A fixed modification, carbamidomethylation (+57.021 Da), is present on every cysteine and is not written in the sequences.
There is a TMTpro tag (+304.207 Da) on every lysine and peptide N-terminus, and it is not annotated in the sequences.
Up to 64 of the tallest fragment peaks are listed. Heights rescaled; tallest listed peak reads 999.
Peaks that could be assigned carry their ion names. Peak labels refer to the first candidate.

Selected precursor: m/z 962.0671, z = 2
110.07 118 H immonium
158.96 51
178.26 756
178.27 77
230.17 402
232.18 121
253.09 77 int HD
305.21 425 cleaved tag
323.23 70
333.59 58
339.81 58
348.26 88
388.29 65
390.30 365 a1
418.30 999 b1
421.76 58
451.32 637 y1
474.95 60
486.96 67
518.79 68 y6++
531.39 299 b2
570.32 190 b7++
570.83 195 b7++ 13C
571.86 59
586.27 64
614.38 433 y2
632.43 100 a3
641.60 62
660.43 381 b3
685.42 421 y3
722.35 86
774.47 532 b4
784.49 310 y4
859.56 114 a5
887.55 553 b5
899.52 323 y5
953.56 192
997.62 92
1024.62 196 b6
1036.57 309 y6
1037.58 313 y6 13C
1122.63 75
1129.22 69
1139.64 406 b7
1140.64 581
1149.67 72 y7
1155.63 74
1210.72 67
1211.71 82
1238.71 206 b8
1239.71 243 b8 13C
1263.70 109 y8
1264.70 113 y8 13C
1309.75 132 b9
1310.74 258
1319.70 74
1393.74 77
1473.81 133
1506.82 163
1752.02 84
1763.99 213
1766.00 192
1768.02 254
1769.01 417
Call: IIENLHDVAYK
Est. probability: 99%
PTMs: only the fixed ones | Elemental formula: C76[13C]14H145N17[15N]4O24 | Calculated monoisotopic mass: 1922.1122 Da | Share of listed intensity explained: 62% | Cleavages seen: 10 of 10 | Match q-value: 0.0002 | Order not shown by the fragments: none

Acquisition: organism=Mus musculus. The sample: material: heart. Enzymatic digestion was performed using trypsin. Measured on Orbitrap Fusion Lumos (HCD).